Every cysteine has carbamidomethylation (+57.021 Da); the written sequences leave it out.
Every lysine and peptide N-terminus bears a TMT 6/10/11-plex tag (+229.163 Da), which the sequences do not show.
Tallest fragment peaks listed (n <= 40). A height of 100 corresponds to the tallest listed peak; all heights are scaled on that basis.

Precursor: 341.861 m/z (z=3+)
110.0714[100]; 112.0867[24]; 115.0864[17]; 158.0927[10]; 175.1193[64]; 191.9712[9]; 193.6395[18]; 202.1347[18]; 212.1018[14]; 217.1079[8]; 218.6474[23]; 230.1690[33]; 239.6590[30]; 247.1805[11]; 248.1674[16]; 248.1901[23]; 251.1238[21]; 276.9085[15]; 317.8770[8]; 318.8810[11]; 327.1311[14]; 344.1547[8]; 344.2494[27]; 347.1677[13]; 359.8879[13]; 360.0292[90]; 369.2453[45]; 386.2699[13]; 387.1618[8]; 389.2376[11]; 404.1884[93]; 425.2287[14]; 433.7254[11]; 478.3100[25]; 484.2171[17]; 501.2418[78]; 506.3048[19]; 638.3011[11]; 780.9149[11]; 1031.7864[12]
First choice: RHPGGDR
Match confidence: 99%
Modifications: only the fixed ones
Chemical formula: C39[13C]4H71N16[15N]O12
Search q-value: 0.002
Protein's organism: Mus musculus
Order not shown by the fragments: G5-D6
Interpreted peaks: 110.0714 imm(H) | 112.0867 imm(R-NH3) | 158.0927 y1-NH3 | 175.1193 y1 | 193.6395 b1++ | 212.1018 int(PGG) | 230.1690 intact tag | 251.1238 y5++ | 327.1311 int(PGGD) | 347.1677 y3 | 386.2699 b1 | 387.1618 y4-NH3 | 404.1884 y4 | 425.2287 b6++ | 484.2171 y5-NH3 | 501.2418 y5 | 506.3048 b2-NH3 | 638.3011 y6

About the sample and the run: Sample organism: Mus musculus. The study asks how a stem-loop in the 5' UTR of mouse Hoxa9 mRNA recruits ribosomes through rRNA expansion segment ES9S. RNA-protein complexes were pulled down with 4xS1m-aptamer fusion RNAs (Hoxa9 elements P3 and P4 in C3H/10T1/2 cell lysate; Hoxa9 IRES180 and an unrelated viral IRES in E11.5 embryo lysate) against an aptamer-only control, and quantified by TMT 6plex. Proteins were subjected to digestion with trypsin. The mass spectrometer used was LTQ Orbitrap Elite, with HCD as the fragmentation method.